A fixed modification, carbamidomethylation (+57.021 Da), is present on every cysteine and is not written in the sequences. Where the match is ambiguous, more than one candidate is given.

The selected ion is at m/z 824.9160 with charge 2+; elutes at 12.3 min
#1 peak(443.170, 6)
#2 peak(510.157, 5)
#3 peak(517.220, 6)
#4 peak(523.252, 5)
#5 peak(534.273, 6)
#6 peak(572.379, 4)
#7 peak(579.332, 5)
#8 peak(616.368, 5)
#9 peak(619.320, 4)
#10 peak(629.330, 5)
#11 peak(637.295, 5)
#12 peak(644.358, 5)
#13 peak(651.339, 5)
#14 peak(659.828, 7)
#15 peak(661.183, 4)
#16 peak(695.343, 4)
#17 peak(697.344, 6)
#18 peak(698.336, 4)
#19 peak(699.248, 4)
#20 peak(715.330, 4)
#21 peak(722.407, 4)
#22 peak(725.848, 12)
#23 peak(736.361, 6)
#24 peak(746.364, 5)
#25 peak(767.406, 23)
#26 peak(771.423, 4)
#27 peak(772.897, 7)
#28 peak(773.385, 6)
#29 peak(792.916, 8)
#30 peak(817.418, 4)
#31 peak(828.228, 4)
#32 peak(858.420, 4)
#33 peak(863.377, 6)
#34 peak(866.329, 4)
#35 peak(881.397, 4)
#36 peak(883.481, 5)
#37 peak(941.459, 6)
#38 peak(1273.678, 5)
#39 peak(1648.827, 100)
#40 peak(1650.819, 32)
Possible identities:
* AKELHETNPM[+15.9949]LGHR [tentative]
Ions assigned: {"b5": 579.332, "y5": 629.330, "precursor-CH4SO²⁺": 792.916, "y8": 941.459, "precursor": 1648.827}

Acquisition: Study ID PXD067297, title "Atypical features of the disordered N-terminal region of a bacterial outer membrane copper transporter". The analysed material came from Caulobacter vibrioides NA1000. The sample: strain: NA1000; medium: PYE. Digestion protease: trypsin. The experiment used timsTOF Pro as its mass spectrometer.